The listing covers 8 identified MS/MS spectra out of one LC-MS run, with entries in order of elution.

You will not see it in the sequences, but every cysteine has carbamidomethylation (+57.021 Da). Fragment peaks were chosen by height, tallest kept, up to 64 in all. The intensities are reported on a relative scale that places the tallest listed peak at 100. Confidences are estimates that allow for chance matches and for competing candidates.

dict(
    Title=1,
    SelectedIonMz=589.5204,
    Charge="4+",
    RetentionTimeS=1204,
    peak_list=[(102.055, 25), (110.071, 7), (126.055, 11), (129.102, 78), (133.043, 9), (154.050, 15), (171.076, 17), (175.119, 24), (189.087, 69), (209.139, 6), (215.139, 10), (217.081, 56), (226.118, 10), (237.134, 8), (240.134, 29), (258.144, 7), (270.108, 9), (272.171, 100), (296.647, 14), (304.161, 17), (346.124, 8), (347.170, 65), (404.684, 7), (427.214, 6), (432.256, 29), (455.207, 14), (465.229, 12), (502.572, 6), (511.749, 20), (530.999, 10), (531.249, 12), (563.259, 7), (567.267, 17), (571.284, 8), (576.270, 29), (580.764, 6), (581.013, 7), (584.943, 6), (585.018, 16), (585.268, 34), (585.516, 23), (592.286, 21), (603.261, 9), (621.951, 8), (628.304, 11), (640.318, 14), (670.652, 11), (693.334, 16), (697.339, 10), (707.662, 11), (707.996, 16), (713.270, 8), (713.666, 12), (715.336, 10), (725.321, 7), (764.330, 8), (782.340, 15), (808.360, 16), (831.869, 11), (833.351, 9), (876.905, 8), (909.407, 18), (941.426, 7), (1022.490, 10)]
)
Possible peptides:
- SEEKETEENKELTDTCKER	0.99
Theoretical neutral mass: 2354.0544 Da
Error: -0.8 ppm
Protein's organism: Homo sapiens
Stretches of unproven order: S1-E2, T6-E7
Fragment assignments: {"175.12": "y1+", "304.16": "y2+", "432.26": "y3+", "592.29": "y4+", "296.65": "y4++", "693.33": "y5+", "347.17": "y5++", "808.36": "y6+", "404.68": "y6++", "909.41": "y7+", "455.21": "y7++", "1022.49": "y8+", "511.75": "y8++", "576.27": "y9++", "640.32": "y10++", "427.21": "y10+++", "697.34": "y11++", "465.23": "y11+++", "876.91": "y14++", "584.94": "y14+++", "941.43": "y15++", "670.65": "y16+++", "713.67": "y17+++", "217.08": "b2+", "346.12": "b3+", "603.26": "b5+", "833.35": "b7+", "831.87": "b14++", "567.27": "y9-H2O++", "189.09": "a2+", "585.02": "precursor-H2O++++", "585.27": "precursor-NH3++++", "215.14": "internal LT", "240.13": "internal EK-H2O", "258.14": "internal EK", "102.06": "imm. E", "133.04": "imm. C(cam)", "585.52": "precursor-NH3++++ M+1"}
Likely interfering peptide: HVEASGGSGPGDSGPSDPR/3 at m/z 589.26, with b2+ 237.13, y2+ 272.17, y5+ 571.28, y6+ 628.30, y7+ 715.34, b8+ 725.32, b9+ 782.34

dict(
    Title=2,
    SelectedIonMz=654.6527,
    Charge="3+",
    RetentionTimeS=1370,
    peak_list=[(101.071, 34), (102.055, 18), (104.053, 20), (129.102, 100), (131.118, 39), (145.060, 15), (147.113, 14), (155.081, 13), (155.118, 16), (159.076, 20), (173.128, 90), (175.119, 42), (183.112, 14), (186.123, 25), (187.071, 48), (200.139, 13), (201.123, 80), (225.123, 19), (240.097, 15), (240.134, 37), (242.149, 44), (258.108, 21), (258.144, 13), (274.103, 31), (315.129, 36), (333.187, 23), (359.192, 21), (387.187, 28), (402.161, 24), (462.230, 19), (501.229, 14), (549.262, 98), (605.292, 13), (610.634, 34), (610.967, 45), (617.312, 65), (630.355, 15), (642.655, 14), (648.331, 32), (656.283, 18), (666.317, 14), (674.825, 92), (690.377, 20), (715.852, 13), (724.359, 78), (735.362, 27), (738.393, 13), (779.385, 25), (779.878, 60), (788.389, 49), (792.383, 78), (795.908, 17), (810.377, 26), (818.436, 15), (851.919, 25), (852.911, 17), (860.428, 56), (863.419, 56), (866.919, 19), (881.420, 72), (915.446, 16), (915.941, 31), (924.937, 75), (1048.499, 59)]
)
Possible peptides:
- LSGEQVDGKGQAGSVSESAR	0.99
Theoretical neutral mass: 1960.9450 Da
Error: -4.5 ppm
Protein's organism: Homo sapiens
Stretches of unproven order: G8-K9, G10-Q11, S18-A19
Fragment assignments: {"175.12": "y1+", "333.19": "y3+", "462.23": "y4+", "549.26": "y5+", "648.33": "y6+", "735.36": "y7+", "792.38": "y8+", "863.42": "y9+", "1048.50": "y11+", "617.31": "y13++", "674.83": "y14++", "724.36": "y15++", "788.39": "y16++", "852.91": "y17++", "881.42": "y18++", "924.94": "y19++", "201.12": "b2+", "258.14": "b3+", "387.19": "b4+", "666.32": "y14-NH3++", "715.85": "y15-NH3++", "779.39": "y16-H2O++", "779.88": "y16-NH3++", "183.11": "b2-H2O+", "240.13": "b3-H2O+", "605.29": "b13-H2O++", "173.13": "a2+", "359.19": "a4+", "145.06": "internal SG", "159.08": "internal SA", "186.12": "internal GK", "187.07": "internal GE", "240.10": "internal EQ-H2O", "258.11": "internal EQ", "274.10": "internal SGE", "315.13": "internal GEQ", "402.16": "internal SGEQ", "101.07": "imm. Q", "102.06": "imm. E"}

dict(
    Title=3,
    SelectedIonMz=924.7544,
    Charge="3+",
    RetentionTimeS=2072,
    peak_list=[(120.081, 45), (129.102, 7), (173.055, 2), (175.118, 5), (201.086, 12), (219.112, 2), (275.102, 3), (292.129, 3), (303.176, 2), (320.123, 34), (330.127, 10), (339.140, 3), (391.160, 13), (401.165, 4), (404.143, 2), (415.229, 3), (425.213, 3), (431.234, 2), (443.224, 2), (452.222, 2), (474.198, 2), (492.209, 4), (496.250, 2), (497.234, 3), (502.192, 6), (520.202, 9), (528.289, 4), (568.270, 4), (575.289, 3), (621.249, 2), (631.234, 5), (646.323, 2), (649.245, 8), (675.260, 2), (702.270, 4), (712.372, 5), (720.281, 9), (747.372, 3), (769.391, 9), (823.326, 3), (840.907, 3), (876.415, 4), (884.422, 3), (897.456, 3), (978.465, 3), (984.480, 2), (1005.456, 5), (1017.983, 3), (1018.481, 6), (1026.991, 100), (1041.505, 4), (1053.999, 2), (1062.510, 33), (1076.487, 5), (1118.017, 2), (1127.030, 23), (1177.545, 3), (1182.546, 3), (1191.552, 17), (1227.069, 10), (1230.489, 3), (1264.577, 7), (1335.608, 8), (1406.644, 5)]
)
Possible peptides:
- DGFAEEAPSTSRGPGGSQGSQGPSPQGAR	0.99
Theoretical neutral mass: 2771.2495 Da
Error: -2.9 ppm
Protein's organism: Homo sapiens
Stretches of unproven order: D1-G2, S9-T10, R12-Q18, P23-S24, G27-A28
Fragment assignments: {"175.12": "y1+", "303.18": "y3+", "431.23": "y4+", "528.29": "y5+", "712.37": "y7+", "769.39": "y8+", "897.46": "y9+", "984.48": "y10+", "1041.51": "y11+", "840.91": "y18++", "884.42": "y19++", "978.47": "y21++", "1026.99": "y22++", "1062.51": "y23++", "1127.03": "y24++", "1191.55": "y25++", "1227.07": "y26++", "173.06": "b2+", "320.12": "b3+", "391.16": "b4+", "520.20": "b5+", "649.25": "b6+", "720.28": "b7+", "1017.98": "y22-H2O++", "1018.48": "y22-NH3++", "1054.00": "y23-NH3++", "1118.02": "y24-H2O++", "1182.55": "y25-H2O++", "502.19": "b5-H2O+", "631.23": "b6-H2O+", "702.27": "b7-H2O+", "292.13": "a3+", "492.21": "a5+", "621.25": "a6+", "201.09": "internal AE", "219.11": "internal FA", "330.13": "internal AEE", "401.17": "internal AEEA", "120.08": "imm. F"}

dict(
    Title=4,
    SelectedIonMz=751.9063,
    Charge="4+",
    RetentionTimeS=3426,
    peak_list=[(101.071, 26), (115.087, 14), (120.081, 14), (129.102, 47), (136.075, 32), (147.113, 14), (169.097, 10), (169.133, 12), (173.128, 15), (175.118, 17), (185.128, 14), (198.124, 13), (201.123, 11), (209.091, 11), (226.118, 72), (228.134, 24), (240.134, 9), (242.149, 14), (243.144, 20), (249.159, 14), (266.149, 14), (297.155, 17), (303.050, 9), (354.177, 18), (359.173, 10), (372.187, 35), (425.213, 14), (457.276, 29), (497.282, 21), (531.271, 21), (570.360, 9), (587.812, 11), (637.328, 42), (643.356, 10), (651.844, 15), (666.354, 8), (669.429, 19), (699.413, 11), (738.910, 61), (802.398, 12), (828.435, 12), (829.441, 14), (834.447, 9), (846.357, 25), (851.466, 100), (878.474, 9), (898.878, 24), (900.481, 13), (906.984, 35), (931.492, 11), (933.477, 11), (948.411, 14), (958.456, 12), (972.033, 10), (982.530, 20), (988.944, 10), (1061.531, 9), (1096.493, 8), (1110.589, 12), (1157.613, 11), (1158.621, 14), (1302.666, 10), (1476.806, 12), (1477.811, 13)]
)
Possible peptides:
- NKEPPAPAQQLQPQPVAVQGPEPARVEK at M+1	0.90
Theoretical neutral mass: 3002.5938 Da
Protein's organism: Homo sapiens
Stretches of unproven order: N1-K2, P4-A6, P7-Q9, P13-Q14, P15-V18, G20-E22, P23-E27
Fragment assignments: {"147.11": "y1+", "699.41": "y6+", "982.53": "y9+", "1110.59": "y10+", "1476.81": "y14+", "738.91": "y14++", "851.47": "y16++", "972.03": "y18++", "243.14": "b2+", "372.19": "b3+", "637.33": "b6+", "933.48": "b9+", "1061.53": "b10+", "531.27": "b10++", "587.81": "b11++", "1302.67": "b12+", "651.84": "b12++", "129.10": "y1-H2O+", "906.98": "y17-NH3++", "226.12": "b2-NH3+", "354.18": "b3-H2O+", "169.10": "internal PA", "228.13": "internal VQ", "240.13": "internal APA", "242.15": "internal QL", "266.15": "internal PPA", "297.16": "internal PAQ", "425.21": "internal PAQQ", "666.35": "internal PAQQLQ", "101.07": "imm. Q", "1477.81": "y14+ M+1"}

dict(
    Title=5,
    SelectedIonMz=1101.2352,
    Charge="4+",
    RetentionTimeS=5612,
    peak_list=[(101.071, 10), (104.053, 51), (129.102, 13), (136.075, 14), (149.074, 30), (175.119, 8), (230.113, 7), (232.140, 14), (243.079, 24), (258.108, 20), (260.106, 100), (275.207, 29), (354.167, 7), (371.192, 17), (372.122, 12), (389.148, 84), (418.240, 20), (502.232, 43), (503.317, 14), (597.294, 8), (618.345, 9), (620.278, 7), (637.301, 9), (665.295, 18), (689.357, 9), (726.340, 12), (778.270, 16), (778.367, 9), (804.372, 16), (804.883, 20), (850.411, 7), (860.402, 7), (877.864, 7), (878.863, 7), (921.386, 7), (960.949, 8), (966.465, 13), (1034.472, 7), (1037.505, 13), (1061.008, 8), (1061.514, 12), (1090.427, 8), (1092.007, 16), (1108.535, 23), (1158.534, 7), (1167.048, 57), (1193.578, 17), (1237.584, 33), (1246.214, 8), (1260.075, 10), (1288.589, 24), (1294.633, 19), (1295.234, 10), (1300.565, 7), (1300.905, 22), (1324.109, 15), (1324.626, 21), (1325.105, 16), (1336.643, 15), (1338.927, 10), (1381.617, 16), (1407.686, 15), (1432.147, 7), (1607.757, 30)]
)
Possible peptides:
- MQELYGDGKDGDTQTDAGGEPDSLGQQPTDTPYEWDLDKK at M+1	0.90
Theoretical neutral mass: 4399.9187 Da
Protein's organism: Homo sapiens
Stretches of unproven order: M1-Q2, G6-Q14, G19-E20, P21-D22, S23-L24, G25-Q27, P28-D30, P32-W35, L37-D38
Fragment assignments: {"275.21": "y2+", "503.32": "y4+", "618.35": "y5+", "1193.58": "y9+", "597.29": "y9++", "1294.63": "y10+", "1607.76": "y13+", "960.95": "y16++", "1061.01": "y18++", "1167.05": "y20++", "778.37": "y20+++", "1260.08": "y22++", "1288.59": "y23++", "1324.11": "y24++", "1381.62": "y25++", "1432.15": "y26++", "1246.21": "y35+++", "1300.57": "y36+++", "260.11": "b2+", "389.15": "b3+", "502.23": "b4+", "665.30": "b5+", "877.86": "b16++", "129.10": "y1-H2O+", "1158.53": "y20-NH3++", "243.08": "b2-NH3+", "372.12": "b3-NH3+", "637.30": "a5+", "230.11": "internal TQ", "258.11": "internal QE", "371.19": "internal QEL", "101.07": "imm. Q", "104.05": "imm. M", "136.08": "imm. Y", "1061.51": "y18++ M+1", "1300.91": "y36+++ M+1"}

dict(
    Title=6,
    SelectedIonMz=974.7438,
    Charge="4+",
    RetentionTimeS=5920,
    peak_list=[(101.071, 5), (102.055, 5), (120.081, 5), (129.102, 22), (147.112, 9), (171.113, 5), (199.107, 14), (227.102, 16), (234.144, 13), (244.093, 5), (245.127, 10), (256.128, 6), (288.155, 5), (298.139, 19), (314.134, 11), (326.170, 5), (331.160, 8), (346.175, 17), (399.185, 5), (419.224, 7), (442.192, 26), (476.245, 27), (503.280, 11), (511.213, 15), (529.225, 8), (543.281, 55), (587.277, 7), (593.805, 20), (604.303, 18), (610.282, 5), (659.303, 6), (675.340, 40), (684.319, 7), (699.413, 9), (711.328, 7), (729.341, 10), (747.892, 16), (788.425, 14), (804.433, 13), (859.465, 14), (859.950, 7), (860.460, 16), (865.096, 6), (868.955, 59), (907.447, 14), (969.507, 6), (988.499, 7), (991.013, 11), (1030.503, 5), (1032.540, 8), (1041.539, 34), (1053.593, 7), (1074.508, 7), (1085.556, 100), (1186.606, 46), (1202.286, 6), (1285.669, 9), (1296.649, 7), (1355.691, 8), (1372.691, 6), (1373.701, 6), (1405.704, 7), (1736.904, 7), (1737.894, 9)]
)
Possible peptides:
- SSVKTPKPVEPAASDLEPFTPTDQSVTPEAIAQGGQSK at M+1	0.90
Theoretical neutral mass: 3893.9535 Da
Protein's organism: Homo sapiens
Stretches of unproven order: S1-T5, P6-E10, P11-D15, P18-F19, P21-Q24, G35-Q36
Fragment assignments: {"147.11": "y1+", "234.14": "y2+", "419.22": "y4+", "476.25": "y5+", "604.30": "y6+", "675.34": "y7+", "788.43": "y8+", "859.47": "y9+", "988.50": "y10+", "1085.56": "y11+", "543.28": "y11++", "1186.61": "y12+", "593.81": "y12++", "1285.67": "y13+", "1372.69": "y14+", "907.45": "y18++", "503.28": "b5+", "1053.59": "b10+", "747.89": "b15++", "804.43": "b16++", "1736.90": "b17+", "868.96": "b17++", "991.01": "b19++", "1041.54": "b20++", "1405.70": "b27++", "129.10": "y1-H2O+", "587.28": "y6-NH3+", "256.13": "b3-H2O+", "859.95": "b17-H2O++", "1032.54": "b20-H2O++", "1296.65": "b25-H2O++", "171.11": "internal TP-CO", "199.11": "internal TP", "227.10": "internal EP", "244.09": "internal DQ", "245.13": "internal PF", "288.16": "internal SVT", "298.14": "internal EPA", "314.13": "internal PTD", "326.17": "internal PVE", "346.18": "internal PFT", "399.19": "internal TPEA", "442.19": "internal PTDQ", "529.23": "internal PTDQS", "659.30": "internal PFTPTD", "101.07": "imm. Q", "102.06": "imm. E", "120.08": "imm. F", "1373.70": "y14+ M+1", "1737.89": "b17+ M+1"}

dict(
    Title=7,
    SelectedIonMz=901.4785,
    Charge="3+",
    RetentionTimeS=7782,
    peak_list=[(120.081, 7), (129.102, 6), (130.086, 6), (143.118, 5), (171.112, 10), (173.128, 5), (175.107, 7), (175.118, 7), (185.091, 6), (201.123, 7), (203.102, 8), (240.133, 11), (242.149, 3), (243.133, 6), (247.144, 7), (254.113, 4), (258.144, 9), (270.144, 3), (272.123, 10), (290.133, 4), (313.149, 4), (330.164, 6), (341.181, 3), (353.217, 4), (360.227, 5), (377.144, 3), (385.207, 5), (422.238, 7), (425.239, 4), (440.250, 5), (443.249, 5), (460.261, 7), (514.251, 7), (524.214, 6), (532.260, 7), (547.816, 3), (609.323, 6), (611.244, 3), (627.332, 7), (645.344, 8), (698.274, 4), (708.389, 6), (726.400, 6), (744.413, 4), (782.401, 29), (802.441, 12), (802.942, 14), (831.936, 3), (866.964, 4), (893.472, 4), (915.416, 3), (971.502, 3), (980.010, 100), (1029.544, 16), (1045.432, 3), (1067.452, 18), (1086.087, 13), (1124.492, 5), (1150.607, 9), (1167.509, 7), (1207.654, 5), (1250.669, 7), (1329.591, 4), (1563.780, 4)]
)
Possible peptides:
- TTSLELVPEEPSEPVPPLIVDRER	0.90
Theoretical neutral mass: 2701.4174 Da
Error: -1.4 ppm
Protein's organism: Homo sapiens
Stretches of unproven order: P8-E9, P11-V15, P16-D21, R22-E23
Fragment assignments: {"175.12": "y1+", "460.26": "y3+", "547.82": "y9++", "802.44": "y14++", "866.96": "y15++", "980.01": "y17++", "1029.54": "y18++", "1086.09": "y19++", "1150.61": "y20++", "1250.67": "y22++", "203.10": "b2+", "290.13": "b3+", "532.26": "b5+", "645.34": "b6+", "744.41": "b7+", "971.50": "y17-NH3++", "185.09": "b2-H2O+", "272.12": "b3-H2O+", "385.21": "b4-H2O+", "514.25": "b5-H2O+", "627.33": "b6-H2O+", "726.40": "b7-H2O+", "175.11": "a2+", "173.13": "internal SL-CO", "201.12": "internal SL", "243.13": "internal LE", "330.16": "internal SLE", "443.25": "internal SLEL", "802.94": "y14++ M+1"}

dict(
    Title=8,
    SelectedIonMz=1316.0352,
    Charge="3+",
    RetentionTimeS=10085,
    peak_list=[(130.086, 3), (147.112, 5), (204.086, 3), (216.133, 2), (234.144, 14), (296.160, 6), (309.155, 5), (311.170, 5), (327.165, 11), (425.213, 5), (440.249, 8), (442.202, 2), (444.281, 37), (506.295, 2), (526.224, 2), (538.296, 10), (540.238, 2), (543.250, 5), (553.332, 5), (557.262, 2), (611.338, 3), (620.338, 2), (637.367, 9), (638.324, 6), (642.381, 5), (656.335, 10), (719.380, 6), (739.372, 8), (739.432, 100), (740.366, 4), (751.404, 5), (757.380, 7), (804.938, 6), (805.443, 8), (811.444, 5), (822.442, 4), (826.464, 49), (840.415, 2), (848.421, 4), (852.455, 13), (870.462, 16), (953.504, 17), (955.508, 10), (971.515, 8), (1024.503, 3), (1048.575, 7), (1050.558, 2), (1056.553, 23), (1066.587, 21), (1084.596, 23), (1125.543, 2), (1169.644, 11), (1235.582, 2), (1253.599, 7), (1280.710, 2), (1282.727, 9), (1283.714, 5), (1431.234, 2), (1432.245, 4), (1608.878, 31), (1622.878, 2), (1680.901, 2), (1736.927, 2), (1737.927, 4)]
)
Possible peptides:
- LTGGGGNVTLTLPVNNLVNASDTGAPTQLLTESPPTPLSK at M+1	0.90
Theoretical neutral mass: 3944.0742 Da
Protein's organism: Homo sapiens
Stretches of unproven order: L1-N7, P13-V14, N15-T23, G24-A25, P26-Q28, P35-T36, P37-L38
Fragment assignments: {"147.11": "y1+", "234.14": "y2+", "444.28": "y4+", "642.38": "y6+", "739.43": "y7+", "826.46": "y8+", "955.51": "y9+", "1056.55": "y10+", "1169.64": "y11+", "1282.73": "y12+", "1608.88": "y15+", "804.94": "y15++", "1736.93": "y17+", "1431.23": "y28++", "557.26": "b7+", "656.34": "b8+", "757.38": "b9+", "870.46": "b10+", "971.52": "b11+", "1084.60": "b12+", "1280.71": "b14+", "130.09": "y1-NH3+", "216.13": "y2-H2O+", "311.17": "b4-H2O+", "425.21": "b6-H2O+", "540.24": "b7-NH3+", "638.32": "b8-H2O+", "739.37": "b9-H2O+", "852.46": "b10-H2O+", "953.50": "b11-H2O+", "1066.59": "b12-H2O+", "296.16": "internal PPT", "309.16": "internal PTQ-H2O", "327.17": "internal PTQ", "440.25": "internal PTQL", "506.30": "internal PPTPL", "538.30": "internal PVNNL", "553.33": "internal PTQLL", "637.37": "internal PVNNLV", "805.44": "y15++ M+1", "1737.93": "y17+ M+1"}

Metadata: In terms of species, the sample is from Homo sapiens. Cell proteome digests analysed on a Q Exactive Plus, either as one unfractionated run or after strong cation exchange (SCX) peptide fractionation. Sample details: method: strong cation exchange fractionation; extract: strong cation exchange peptide fraction; fraction: SCX fraction 4. Digested with trypsin. Fragmentation was done with HCD.